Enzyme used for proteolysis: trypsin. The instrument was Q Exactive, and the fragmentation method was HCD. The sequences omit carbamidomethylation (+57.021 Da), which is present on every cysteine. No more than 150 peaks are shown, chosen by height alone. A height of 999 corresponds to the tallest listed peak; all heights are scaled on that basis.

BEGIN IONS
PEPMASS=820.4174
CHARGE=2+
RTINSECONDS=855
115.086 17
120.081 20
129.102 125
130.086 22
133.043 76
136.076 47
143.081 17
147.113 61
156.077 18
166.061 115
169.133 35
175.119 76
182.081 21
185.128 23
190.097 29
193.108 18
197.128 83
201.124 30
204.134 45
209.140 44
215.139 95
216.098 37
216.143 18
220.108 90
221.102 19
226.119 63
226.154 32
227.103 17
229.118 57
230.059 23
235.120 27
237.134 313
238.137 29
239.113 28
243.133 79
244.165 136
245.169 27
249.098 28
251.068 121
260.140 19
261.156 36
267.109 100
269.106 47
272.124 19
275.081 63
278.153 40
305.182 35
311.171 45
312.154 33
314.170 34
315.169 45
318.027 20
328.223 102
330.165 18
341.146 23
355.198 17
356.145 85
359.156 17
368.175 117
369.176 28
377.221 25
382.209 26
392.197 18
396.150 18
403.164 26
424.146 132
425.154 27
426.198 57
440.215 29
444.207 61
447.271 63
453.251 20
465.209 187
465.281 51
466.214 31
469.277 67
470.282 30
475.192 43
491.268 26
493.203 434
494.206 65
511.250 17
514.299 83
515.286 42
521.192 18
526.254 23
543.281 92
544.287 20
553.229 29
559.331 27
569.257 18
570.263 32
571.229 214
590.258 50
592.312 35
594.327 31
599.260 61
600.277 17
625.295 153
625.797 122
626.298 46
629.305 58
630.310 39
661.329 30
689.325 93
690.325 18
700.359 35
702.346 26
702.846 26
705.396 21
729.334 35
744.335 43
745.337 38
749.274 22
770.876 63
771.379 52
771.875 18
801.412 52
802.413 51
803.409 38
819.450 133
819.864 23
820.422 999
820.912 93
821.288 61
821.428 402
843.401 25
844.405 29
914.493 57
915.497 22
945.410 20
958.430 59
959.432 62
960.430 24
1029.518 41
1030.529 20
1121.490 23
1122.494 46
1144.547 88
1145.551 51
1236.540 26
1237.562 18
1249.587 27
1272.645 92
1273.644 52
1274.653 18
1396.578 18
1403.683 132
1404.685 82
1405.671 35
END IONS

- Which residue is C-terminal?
  R = arginine.

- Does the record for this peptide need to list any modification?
  The answer is no.

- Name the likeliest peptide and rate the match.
  1. VHMKDDLTGEPLER (confidence 90%)

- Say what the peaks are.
  237.134 is b2, 1403.683 is y12, 368.175 is b3, 1272.645 is y11, 1144.547 is y10, 514.299 is y4, 1404.685 is y12 M+1, 175.119 is y1, 770.876 is y13(2+), 914.493 is y8, 771.379 is y13(2+) M+1, 1273.644 is y11 M+1, 801.412 is y7, 1145.551 is y10 M+1, 802.413 is y7 M+1, 209.140 is a2, 1029.518 is y9, 803.409 is y7 M+2, 700.359 is y6, 238.137 is b2 M+1, 369.176 is b3 M+1, 702.346 is y12(2+), 702.846 is y12(2+) M+1, 915.497 is y8 M+1, 1030.529 is y9 M+1, 771.875 is y13(2+) M+2, 1274.653 is y11 M+2

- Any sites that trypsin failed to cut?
  1, namely after K4.

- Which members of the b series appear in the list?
  b2 and b3.

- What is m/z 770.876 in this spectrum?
  The signal at m/z 770.876 corresponds to y13(2+), namely the last 13 residues (HMKDDLTGEPLER), charge 2+.

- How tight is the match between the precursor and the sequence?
  The calculated value is m/z 820.4091, and the resulting error is +10.2 ppm.